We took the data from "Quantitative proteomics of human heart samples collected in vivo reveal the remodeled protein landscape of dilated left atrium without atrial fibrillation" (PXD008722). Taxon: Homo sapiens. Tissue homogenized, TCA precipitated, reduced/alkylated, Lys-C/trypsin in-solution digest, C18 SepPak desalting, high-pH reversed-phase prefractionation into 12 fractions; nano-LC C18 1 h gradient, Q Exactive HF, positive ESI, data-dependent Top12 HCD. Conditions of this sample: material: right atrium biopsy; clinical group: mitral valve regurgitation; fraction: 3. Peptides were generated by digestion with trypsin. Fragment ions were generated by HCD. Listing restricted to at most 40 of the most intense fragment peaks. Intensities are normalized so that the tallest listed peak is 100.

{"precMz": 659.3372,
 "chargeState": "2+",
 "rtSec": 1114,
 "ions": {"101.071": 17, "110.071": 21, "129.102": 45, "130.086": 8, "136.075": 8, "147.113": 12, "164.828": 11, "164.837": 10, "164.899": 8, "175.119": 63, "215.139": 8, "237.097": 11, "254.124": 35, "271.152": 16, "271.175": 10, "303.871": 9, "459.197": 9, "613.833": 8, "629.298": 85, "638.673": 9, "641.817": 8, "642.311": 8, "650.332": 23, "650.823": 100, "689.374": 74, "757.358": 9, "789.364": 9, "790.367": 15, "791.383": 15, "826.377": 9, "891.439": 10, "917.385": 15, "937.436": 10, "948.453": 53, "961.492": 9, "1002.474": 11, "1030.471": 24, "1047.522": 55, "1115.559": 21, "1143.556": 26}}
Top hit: NRVGSDQC[+57.0215]LLR
Estimated confidence: 99%
Modifications: carbamidomethylation on C8; Error: -1.6 ppm; Explained intensity: 72%; Backbone bonds with an ion: 8 of 10; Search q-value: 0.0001; Source protein: Coxsackievirus and adenovirus receptor (CXADR, P78310); Species: Homo sapiens; Observed mass: 1316.660 Da
Matched peaks:
101.071 → imm Q
175.119 → y(1)
254.124 → b(2)-NH3
271.152 → b(2)
271.175 → y(2)-NH3
459.197 → b(8)++
629.298 → b(6)
650.332 → parent-H2O++
650.823 → parent-NH3++
689.374 → y(5)
757.358 → b(7)
891.439 → y(7)
917.385 → b(8)
948.453 → y(8)
1002.474 → a(9)
1030.471 → b(9)
1047.522 → y(9)
1115.559 → a(10)
1143.556 → b(10)